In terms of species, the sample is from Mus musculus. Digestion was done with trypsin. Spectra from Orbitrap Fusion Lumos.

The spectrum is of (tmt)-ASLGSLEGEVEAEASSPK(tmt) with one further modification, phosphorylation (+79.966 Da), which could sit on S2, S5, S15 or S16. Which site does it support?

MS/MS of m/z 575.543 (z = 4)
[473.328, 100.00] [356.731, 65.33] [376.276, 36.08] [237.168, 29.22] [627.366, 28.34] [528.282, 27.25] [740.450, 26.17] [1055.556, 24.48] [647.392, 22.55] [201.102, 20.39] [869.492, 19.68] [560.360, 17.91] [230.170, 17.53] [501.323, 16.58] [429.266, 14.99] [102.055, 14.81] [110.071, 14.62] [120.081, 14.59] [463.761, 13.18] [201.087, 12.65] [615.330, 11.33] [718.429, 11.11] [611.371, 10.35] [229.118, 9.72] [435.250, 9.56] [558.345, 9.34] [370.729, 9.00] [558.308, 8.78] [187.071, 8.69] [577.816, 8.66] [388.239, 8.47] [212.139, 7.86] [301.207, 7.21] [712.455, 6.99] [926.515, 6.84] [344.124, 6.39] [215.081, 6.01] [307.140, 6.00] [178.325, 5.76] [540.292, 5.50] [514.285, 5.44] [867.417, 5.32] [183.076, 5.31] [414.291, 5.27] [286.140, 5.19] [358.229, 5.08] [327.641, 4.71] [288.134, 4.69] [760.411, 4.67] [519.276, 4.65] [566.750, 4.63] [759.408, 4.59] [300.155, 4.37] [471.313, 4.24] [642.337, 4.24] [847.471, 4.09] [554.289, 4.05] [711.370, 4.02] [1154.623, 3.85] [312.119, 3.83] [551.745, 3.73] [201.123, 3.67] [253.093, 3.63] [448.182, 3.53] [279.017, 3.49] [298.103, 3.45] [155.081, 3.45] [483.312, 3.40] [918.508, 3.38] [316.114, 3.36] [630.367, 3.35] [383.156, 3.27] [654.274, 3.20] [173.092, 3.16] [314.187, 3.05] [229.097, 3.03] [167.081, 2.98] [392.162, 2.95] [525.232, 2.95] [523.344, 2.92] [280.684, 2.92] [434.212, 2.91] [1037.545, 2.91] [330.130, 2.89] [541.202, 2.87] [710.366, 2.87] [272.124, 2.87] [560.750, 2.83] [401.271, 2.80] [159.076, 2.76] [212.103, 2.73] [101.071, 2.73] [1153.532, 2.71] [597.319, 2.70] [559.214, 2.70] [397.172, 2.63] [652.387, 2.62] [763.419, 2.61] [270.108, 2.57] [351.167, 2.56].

S5 carries the modification: (tmt)-ASLGS(ph)LEGEVEAEASSPK(tmt). S5 accounts for b2 at 388.239, b3 at 501.323 and b4 at 558.345, which S2 cannot do. What is seen for y4 at 647.392, y5 at 718.429 and y6 at 847.471 fits S5 and does not fit S15. The modification must be on S5, not on S16, to fit y3 at 560.360, y4 at 647.392 and y5 at 718.429.

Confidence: confident
Fragment assignments:
* 376.276 = y1
* 473.328 = y2
* 237.168 = y2^2
* 560.360 = y3
* 280.684 = y3^2
* 647.392 = y4
* 718.429 = y5
* 847.471 = y6
* 918.508 = y7
* 301.207 = b1
* 388.239 = b2
* 501.323 = b3
* 558.345 = b4
* 1153.532 = b9
* 630.367 = y4-17
* 483.312 = b3-18
* 627.366 = b5-98
* 740.450 = b6-98
* 869.492 = b7-98
* 926.515 = b8-98
* 1055.556 = b9-98
* 1154.623 = b10-98
* 159.076 = int(AS)
* 173.092 = int(EA-28)
* 183.076 = int(EA-18)
* 187.071 = int(EG)
* 201.087 = int(EA)
* 201.123 = int(SL)
* 229.118 = int(EV)
* 272.124 = int(AEA)
* 286.140 = int(GEV)
* 298.103 = int(EGE-18)
* 300.155 = int(LEG)
* 312.119 = int(EAE-18)
* 316.114 = int(EGE)
* 330.130 = int(EAE)
* 102.055 = immonium E
* 230.170 = whole tag